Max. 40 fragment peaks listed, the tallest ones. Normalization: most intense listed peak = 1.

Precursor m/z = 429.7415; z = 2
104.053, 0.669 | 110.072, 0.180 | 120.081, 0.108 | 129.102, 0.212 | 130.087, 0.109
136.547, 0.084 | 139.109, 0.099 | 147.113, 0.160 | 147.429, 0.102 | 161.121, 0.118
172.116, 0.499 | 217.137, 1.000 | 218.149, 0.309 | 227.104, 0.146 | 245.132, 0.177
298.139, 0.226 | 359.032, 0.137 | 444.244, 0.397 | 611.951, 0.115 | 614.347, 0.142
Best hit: MLVAPEAK
Match probability: 98%
Monoisotopic mass: 857.4681 Da
Error: +0.4 ppm
Intensity explained: 71%
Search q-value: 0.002
Measured neutral mass: 857.468 Da
Stretches of unproven order: M1-L2, V3-A4, P5-E6
Explained peaks:
104.053, 0.669 = M immonium | 110.072, 0.180 = ? | 120.081, 0.108 = ? | 129.102, 0.212 = y1-H2O | 130.087, 0.109 = y1-NH3
136.547, 0.084 = ? | 139.109, 0.099 = ? | 147.113, 0.160 = y1 | 147.429, 0.102 = ? | 161.121, 0.118 = ?
172.116, 0.499 = ? | 217.137, 1.000 = a2 | 218.149, 0.309 = y2 | 227.104, 0.146 = internal-PE | 245.132, 0.177 = b2
298.139, 0.226 = internal-APE | 359.032, 0.137 = ? | 444.244, 0.397 = y4 | 611.951, 0.115 = ? | 614.347, 0.142 = y6

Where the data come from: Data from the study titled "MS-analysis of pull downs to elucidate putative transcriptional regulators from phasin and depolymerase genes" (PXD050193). The sample was obtained from Cupriavidus necator H16. Recorded for this sample: strain: Re2058/pCB113 (derived from H16); material: promoter pull-down eluate from crude protein extract; medium: mineral salts medium with canola oil and urea; treatment: promoter DNA pull-down. Enzymatic digestion was performed using trypsin. MS/MS acquired on Q Exactive HF. Where isotope peaks gave a fragment's charge, it was converted to its singly charged m/z.